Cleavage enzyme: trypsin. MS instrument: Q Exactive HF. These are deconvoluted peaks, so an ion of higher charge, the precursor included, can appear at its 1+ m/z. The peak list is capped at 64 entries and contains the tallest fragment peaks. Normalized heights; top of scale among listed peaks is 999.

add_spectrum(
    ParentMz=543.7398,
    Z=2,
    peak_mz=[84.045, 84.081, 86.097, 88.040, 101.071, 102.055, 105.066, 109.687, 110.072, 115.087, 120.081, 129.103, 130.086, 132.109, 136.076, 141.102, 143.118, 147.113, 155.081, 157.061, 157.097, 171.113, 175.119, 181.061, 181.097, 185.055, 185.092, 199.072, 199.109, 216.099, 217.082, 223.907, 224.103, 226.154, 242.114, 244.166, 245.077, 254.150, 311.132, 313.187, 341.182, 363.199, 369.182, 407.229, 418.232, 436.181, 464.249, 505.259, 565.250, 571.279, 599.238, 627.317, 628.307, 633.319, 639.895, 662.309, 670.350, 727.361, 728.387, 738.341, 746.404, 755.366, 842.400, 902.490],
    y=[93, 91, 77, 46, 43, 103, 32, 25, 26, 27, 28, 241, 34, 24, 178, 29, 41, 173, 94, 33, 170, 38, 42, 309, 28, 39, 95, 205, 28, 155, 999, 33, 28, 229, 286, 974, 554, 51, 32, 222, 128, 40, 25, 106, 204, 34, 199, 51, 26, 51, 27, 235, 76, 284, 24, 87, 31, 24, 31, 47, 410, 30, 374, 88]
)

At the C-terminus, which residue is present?
It is lysine (K).

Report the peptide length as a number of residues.
Number of residues: 9.

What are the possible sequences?
1. DESQYGYPK [confident]

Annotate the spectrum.
- a2+, 217.082
- y2+, 244.166
- b2+, 245.077
- y7+, 842.400
- y1-H2O+, 129.103
- y5+, 627.317
- y2-H2O+, 226.154
- y4+, 464.249
- Y immonium, 136.076
- y1+, 147.113
- internal-SQ, 216.099
- y3+, 407.229
- E immonium, 102.055
- E-H2O immonium, 84.045
- K-NH3 immonium, 84.081
- y6-NH3+, 738.341
- a1+, 88.040
- Q immonium, 101.071
- y1-NH3+, 130.086
- internal-SQYG, 436.181
- y6+, 755.366

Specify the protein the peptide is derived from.
Uncharacterized protein (BJF96_g993, A0A2J8FT54), residues 48 to 56.